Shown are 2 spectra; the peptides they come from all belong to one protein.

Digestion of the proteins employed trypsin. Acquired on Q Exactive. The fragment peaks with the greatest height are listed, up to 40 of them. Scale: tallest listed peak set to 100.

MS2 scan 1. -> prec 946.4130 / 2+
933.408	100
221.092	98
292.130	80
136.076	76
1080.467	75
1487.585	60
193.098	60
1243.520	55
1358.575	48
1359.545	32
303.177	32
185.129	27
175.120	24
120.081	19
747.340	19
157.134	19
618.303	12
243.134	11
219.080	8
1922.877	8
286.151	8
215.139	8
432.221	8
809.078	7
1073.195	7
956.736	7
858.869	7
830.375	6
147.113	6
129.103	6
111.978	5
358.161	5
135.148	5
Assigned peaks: imm. F 120.081, imm. Y 136.076, AL-CO internal 157.134, y1+ 175.120, AL internal 185.129, a2+ 193.098, LE-CO internal 215.139, b2+ 221.092, LE internal 243.134, y2-NH3+ 286.151, b3+ 292.130, y2+ 303.177, LED internal 358.161, y3+ 432.221, y4+ 618.303, y5+ 747.340, y7+ 933.408, y8+ 1080.467, y9+ 1243.520, y10+ 1358.575, y11+ 1487.585
Peptide: GYALEDYFGEEWEQR
Probability correct: 99%
Competing matches: -

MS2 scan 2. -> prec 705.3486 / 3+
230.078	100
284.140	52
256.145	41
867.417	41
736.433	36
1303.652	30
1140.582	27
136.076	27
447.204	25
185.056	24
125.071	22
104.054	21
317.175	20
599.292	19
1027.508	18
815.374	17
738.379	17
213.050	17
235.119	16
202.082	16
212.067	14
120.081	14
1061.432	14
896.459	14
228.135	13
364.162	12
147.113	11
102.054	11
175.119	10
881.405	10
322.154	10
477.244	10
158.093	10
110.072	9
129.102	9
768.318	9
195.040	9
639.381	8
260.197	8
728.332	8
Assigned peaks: imm. E 102.054, imm. M 104.054, imm. H 110.072, y1-H2O+ 129.102, imm. Y 136.076, y1+ 147.113, a2+ 202.082, b2-H2O+ 212.067, b2-NH3+ 213.050, NI internal 228.135, b2+ 230.078, PH internal 235.119, PW-CO internal 256.145, y2+ 260.197, PW internal 284.140, PHE internal 364.162, PWY internal 447.204, PHEI internal 477.244, y5+ 639.381, y6+ 736.433, y7+ 896.459, y8+ 1027.508, y9+ 1140.582, y10+ 1303.652
Peptide: DNINAPWYLMC(cam)PHEILK
Probability correct: 99%
Competing matches: -

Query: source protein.
Ribonucleoside-diphosphate reductase (nrdA, S6A803, Treponema pedis).

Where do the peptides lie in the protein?
DNINAPWYLMCPHEILK (471-487), GYALEDYFGEEWEQR (490-504).

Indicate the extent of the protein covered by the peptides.
Coverage by residue: 32 of 873 (4%).